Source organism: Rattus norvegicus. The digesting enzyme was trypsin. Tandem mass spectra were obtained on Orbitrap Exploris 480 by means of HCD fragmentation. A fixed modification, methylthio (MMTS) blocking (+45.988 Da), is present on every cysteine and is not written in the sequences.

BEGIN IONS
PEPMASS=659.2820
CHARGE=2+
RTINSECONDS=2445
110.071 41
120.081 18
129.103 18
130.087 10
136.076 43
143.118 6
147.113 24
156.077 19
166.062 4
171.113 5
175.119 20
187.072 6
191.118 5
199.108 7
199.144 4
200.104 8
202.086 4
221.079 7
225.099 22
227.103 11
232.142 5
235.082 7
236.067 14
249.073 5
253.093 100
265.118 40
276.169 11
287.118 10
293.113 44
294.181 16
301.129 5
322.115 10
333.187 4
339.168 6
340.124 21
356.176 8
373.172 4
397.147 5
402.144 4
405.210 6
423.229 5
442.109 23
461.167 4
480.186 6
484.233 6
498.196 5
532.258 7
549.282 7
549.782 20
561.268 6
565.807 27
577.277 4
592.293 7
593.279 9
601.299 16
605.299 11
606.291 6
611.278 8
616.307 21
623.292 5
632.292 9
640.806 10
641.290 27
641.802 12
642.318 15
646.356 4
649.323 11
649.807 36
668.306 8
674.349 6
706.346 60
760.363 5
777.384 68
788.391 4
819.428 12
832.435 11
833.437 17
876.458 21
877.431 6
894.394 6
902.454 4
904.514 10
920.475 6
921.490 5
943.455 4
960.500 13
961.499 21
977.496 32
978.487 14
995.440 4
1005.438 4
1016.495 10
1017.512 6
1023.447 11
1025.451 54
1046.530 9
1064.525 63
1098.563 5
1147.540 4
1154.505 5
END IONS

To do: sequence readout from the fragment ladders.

The precursor's neutral mass is 1316.549 Da, given m/z 659.2820 and charge 2+.

y ions, from the C-terminus, starting at water plus a proton (19.018):
y1 175.119: +156.101 = R
y2 276.169: +101.050 = T
y3 333.187: +57.018 = G
y(n) 605.299: +272.112 = a gap, left open
y(n) 706.346: +101.047 = T
y(n) 777.384: +71.038 = A
y(n) 876.458: +99.074 = V
y(n) 1025.451: +148.993 = C(+45.99)
y(n) 1154.505: +129.054 = E
Remaining mass between the last y ion and MH+: 163.05 = Y

b ladder as read from the N-terminus, with a proton (1.007) as the base:
b2 293.113: +292.106 = maybe E + Y; order not shown
b3 442.109: +148.996 = C(+45.99)

What the steps support is YECVAT<272.112>GTR; they leave the rest open.

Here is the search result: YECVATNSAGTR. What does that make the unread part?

Gap 272.112 -> NSA (272.112)
Whole peptide: calculated 1316.549 Da, measured 1316.549.

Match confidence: very strong
Matched peaks: 136.08 imm(Y), 175.12 y1, 265.12 a2, 276.17 y2, 293.11 b2, 333.19 y3, 442.11 b3, 605.30 y6, 706.35 y7, 760.36 y8-NH3, 777.38 y8, 876.46 y9, 1025.45 y10, 1154.51 y11